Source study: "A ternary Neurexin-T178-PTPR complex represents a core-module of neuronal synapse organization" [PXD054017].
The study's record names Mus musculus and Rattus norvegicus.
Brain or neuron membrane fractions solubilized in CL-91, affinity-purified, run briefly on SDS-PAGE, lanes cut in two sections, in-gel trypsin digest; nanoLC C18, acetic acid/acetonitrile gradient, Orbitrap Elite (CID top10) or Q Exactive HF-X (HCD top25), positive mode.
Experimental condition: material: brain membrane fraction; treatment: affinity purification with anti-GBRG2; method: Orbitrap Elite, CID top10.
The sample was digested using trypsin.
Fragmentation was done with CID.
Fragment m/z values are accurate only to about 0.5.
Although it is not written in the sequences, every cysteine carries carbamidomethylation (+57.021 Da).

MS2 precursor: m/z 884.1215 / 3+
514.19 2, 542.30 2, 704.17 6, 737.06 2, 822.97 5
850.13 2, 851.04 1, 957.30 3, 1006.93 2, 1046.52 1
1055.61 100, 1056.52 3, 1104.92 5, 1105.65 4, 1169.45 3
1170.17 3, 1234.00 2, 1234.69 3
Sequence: LAEEVPVDVASYLYTGDFHQLKR
Est. probability: 0.90
Alternatives: none in contention
Modified residues: none
Monoisotopic mass: 2649.3439 Da
Error: -0.5 ppm
Share of listed intensity explained: 14%
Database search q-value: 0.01
Source protein: Metabotropic glycine receptor (Gpr158, Q8C419)
Organism: Mus musculus
Order taken from the database: L1-A2, P6-V7, D8-V9, A10-R23
Fragment annotation: y14²⁺ at 850.13, y16²⁺ at 957.30, y19²⁺ at 1104.92, y20²⁺ at 1169.45, y21³⁺ at 822.97, b5 at 542.30